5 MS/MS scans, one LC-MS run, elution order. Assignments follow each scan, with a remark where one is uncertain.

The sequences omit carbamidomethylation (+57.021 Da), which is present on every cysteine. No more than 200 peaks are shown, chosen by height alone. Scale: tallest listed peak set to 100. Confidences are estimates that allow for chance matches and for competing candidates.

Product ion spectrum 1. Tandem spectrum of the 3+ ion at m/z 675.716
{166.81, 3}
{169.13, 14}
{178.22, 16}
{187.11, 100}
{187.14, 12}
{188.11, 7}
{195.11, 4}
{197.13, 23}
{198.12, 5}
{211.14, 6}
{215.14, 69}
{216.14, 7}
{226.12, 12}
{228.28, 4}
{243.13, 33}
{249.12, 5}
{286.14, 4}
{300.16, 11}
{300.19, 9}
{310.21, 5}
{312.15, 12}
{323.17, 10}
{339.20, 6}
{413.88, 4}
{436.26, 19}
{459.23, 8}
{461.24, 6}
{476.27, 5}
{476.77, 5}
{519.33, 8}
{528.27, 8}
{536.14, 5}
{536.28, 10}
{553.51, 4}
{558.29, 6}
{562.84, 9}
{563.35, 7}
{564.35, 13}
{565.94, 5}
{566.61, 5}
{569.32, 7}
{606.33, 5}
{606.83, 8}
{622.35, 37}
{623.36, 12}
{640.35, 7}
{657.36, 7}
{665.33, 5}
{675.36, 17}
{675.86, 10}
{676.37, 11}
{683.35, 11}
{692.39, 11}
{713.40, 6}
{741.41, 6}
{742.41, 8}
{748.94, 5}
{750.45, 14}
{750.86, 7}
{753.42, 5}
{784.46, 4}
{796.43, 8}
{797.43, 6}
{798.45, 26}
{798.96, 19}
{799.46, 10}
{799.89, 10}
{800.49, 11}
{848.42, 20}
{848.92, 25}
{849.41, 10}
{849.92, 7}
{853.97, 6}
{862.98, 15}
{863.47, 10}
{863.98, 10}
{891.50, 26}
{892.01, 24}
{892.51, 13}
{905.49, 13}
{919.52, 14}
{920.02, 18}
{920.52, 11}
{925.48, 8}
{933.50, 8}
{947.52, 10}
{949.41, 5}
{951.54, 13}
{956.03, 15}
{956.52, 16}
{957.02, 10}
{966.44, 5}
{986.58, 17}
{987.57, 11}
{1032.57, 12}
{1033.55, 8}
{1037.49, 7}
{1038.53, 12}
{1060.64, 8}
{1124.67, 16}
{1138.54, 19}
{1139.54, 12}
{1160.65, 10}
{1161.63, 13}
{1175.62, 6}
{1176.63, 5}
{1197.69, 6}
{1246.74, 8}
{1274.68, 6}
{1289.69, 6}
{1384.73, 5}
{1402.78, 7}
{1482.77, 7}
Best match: LEGDLVSKMLRAVLQSHK via the M+1 peak 45%
Identified fragments: [(215.14, "a2"), (243.13, "b2"), (891.50, "y16²⁺"), (892.01, "y16²⁺ isotope"), (862.98, "y15²⁺"), (956.03, "y17²⁺"), (892.51, "y16²⁺ 2nd isotope"), (300.16, "b3"), (947.52, "y17-NH3²⁺"), (528.27, "b5"), (216.14, "a2 isotope"), (657.36, "b12²⁺"), (853.97, "y15-H2O²⁺"), (748.94, "y13²⁺")]

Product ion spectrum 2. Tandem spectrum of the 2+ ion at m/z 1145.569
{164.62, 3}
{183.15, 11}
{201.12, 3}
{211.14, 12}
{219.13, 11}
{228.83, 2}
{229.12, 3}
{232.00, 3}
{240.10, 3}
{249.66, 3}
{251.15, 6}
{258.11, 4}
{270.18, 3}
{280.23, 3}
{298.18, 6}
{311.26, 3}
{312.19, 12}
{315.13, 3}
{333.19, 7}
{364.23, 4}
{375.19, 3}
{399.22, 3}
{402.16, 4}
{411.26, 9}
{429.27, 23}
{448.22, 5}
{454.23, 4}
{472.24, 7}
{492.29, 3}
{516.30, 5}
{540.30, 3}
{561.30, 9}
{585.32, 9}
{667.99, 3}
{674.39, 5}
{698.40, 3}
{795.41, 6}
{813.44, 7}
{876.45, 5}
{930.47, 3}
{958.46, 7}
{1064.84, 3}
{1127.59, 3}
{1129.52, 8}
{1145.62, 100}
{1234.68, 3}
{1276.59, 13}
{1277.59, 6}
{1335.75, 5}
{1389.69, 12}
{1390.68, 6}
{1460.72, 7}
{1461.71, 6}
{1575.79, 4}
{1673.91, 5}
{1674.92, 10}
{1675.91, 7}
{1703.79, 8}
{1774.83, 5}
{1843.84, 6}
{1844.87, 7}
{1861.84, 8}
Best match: LHLQSTDYGNFLANEASPLTV 99%
Identified fragments: [(429.27, "y4"), (1276.59, "b11"), (211.14, "internal PL"), (312.19, "internal PLT"), (1389.69, "b12"), (219.13, "y2"), (183.15, "internal PL-CO"), (561.30, "b5-H2O"), (411.26, "y4-H2O"), (1129.52, "b10"), (1861.84, "b17"), (1703.79, "b15"), (1460.72, "b13"), (958.46, "b8"), (795.41, "b7"), (1277.59, "b11 isotope"), (251.15, "b2"), (1843.84, "b17-H2O"), (298.18, "internal SPL"), (516.30, "y5"), (1774.83, "b16"), (402.16, "internal NEAS"), (364.23, "b3"), (492.29, "b4"), (315.13, "internal ANE"), (399.22, "internal SPLT"), (930.47, "a8"), (201.12, "y2-H2O")]

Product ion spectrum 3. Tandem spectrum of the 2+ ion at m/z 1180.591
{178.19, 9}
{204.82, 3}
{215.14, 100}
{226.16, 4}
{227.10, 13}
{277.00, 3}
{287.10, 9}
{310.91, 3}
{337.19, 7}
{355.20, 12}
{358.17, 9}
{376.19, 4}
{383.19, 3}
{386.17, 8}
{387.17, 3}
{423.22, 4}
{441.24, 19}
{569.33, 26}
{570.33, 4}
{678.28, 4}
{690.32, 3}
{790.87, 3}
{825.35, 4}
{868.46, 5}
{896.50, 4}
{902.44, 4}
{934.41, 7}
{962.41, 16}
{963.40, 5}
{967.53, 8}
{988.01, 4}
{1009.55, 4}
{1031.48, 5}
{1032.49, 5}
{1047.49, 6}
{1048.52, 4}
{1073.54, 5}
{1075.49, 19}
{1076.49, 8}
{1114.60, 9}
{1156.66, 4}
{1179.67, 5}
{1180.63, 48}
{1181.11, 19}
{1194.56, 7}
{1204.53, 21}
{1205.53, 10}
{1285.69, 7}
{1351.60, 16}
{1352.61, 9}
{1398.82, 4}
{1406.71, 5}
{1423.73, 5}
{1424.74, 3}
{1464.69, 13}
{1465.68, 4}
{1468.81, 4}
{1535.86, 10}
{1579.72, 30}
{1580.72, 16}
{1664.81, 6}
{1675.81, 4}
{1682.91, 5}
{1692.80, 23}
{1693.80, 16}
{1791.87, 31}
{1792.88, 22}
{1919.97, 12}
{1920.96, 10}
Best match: GDNVYEFHLEFLDLVKPEPV 99%
Identified fragments: [(215.14, "y2"), (1791.87, "b15"), (1579.72, "b13"), (569.33, "y5"), (1692.80, "b14"), (1792.88, "b15 isotope"), (1204.53, "b10"), (441.24, "y4"), (1075.49, "b9"), (1580.72, "b13 isotope"), (962.41, "b8"), (1351.60, "b11"), (1693.80, "b14 isotope"), (1464.69, "b12"), (227.10, "internal PE"), (1919.97, "b16"), (355.20, "internal KPE"), (1535.86, "y13"), (1205.53, "b10 isotope"), (1920.96, "b16 isotope"), (358.17, "a4"), (1352.61, "b11 isotope"), (287.10, "b3"), (386.17, "b4"), (934.41, "a8"), (337.19, "internal KPE-H2O"), (1285.69, "y11"), (1664.81, "a14"), (1047.49, "a9"), (1682.91, "y14"), (1073.54, "b18²⁺"), (1156.66, "y10"), (825.35, "b7"), (570.33, "y5 isotope"), (988.01, "y16²⁺"), (678.28, "b6"), (376.19, "internal FLD"), (226.16, "internal KP"), (423.22, "y4-H2O"), (896.50, "y8"), (387.17, "b4 isotope")]

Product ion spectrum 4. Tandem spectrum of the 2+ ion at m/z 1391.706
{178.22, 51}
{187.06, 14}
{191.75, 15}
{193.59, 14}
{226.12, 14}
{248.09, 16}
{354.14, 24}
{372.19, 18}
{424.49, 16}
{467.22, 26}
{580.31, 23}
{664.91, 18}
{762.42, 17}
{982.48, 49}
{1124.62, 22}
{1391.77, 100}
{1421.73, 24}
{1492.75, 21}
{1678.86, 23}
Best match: SHEILSISDPQTLASVLTAGVQSSLND 90%
Identified fragments: [(982.48, "b9"), (467.22, "b4"), (354.14, "b3"), (1421.73, "b13"), (1678.86, "b16"), (580.31, "b5"), (1492.75, "b14"), (762.42, "b7-H2O"), (248.09, "y2"), (226.12, "internal PQ")]

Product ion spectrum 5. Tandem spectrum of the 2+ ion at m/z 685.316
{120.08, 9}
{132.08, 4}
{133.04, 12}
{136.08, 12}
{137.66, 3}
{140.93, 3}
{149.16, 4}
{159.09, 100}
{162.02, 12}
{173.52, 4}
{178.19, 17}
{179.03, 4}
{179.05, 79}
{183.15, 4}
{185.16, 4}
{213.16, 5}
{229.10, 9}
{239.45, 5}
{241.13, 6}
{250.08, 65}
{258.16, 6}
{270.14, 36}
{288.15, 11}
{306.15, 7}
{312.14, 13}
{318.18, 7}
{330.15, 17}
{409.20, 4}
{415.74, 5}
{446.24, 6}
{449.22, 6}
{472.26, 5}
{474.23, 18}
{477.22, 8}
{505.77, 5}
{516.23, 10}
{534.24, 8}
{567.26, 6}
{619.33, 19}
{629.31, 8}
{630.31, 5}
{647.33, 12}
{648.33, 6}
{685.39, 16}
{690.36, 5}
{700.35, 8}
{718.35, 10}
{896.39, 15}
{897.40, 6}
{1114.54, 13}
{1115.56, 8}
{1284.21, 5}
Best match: SSLWPMTFGLAC 85%
Identified fragments: [(159.09, "immonium W"), (179.05, "y1"), (250.08, "y2"), (270.14, "b3-H2O"), (474.23, "b4"), (330.15, "internal PMT"), (896.39, "y8"), (312.14, "internal PMT-H2O"), (133.04, "immonium C(cam)"), (288.15, "b3"), (516.23, "internal WPMT"), (120.08, "immonium F"), (229.10, "internal PM"), (477.22, "internal PMTF"), (534.24, "internal PMTFG"), (318.18, "internal FGL"), (306.15, "internal TFG"), (567.26, "y5"), (897.40, "y8 isotope"), (446.24, "a4")]

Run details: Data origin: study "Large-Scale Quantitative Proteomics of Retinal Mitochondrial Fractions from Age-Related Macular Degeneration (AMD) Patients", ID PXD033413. Sample species: Homo sapiens. The sample: material: retinal pigment epithelium, organelle-enriched fraction; clinical group: early AMD (Minnesota Grading System stage 2). The enzyme used for digestion was trypsin. Measured on Orbitrap Fusion Lumos.